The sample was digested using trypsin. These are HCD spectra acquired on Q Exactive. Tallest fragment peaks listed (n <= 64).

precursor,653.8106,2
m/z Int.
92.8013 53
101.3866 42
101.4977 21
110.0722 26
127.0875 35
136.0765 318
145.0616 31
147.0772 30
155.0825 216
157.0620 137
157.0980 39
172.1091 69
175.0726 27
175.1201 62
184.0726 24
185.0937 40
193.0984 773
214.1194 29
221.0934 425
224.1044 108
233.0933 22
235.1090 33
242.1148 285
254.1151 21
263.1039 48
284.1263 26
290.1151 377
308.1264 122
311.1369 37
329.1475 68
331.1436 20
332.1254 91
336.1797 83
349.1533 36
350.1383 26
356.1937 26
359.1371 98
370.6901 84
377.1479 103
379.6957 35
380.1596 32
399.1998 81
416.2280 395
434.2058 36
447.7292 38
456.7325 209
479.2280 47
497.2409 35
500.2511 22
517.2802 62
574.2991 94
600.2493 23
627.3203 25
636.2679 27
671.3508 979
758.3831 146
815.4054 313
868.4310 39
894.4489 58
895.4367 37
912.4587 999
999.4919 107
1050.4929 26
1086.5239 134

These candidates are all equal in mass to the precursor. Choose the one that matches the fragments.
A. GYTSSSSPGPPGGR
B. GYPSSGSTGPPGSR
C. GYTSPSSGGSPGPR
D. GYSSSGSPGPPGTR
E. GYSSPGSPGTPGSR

Pick E, GYSSPGSPGTPGSR.

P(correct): 0.99
Ion assignments: [(127.09, "PG-CO internal"), (136.08, "imm(Y)"), (145.06, "GS internal"), (147.08, "SS-CO internal"), (155.08, "PG internal"), (157.06, "SS-H2O internal"), (157.10, "SP-CO internal"), (175.07, "SS internal"), (175.12, "y1"), (185.09, "SP internal"), (193.10, "a2"), (221.09, "b2"), (224.10, "SPG-H2O internal"), (242.11, "SPG internal"), (290.12, "b3-H2O"), (308.13, "b3"), (329.15, "SSPG internal"), (336.18, "y7++"), (370.69, "y8-H2O++"), (377.15, "b4-H2O"), (379.70, "y8++"), (399.20, "y4-NH3"), (416.23, "y4"), (447.73, "y10-H2O++"), (456.73, "y10++"), (497.24, "PGSPGT internal"), (500.25, "y11++"), (517.28, "y5"), (574.30, "y6"), (636.27, "b7"), (671.35, "y7"), (758.38, "y8"), (815.41, "y9"), (894.45, "y10-H2O"), (895.44, "y10-NH3"), (912.46, "y10"), (999.49, "y11"), (1086.52, "y12")]